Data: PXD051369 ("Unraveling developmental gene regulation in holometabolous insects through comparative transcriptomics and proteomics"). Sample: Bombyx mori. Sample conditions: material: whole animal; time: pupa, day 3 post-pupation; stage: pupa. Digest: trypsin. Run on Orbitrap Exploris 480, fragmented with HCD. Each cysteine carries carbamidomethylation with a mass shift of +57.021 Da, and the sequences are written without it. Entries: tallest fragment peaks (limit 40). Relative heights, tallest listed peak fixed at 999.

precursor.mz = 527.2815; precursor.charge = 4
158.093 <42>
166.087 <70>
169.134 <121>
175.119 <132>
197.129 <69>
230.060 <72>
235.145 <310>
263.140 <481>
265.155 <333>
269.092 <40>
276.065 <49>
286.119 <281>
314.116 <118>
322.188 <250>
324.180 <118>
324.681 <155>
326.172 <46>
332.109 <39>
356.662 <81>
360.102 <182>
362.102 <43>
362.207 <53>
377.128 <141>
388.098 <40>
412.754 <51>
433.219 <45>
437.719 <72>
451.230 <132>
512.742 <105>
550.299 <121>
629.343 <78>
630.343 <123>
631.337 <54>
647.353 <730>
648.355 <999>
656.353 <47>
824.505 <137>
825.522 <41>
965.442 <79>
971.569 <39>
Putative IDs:
#1 HPPHQDLFYFPIRPVDK - 0.60
Observed mass: 2105.097 Da
Peak identities:
  824.505 y7
  412.754 y7^2
  971.569 y8
  356.662 b6^2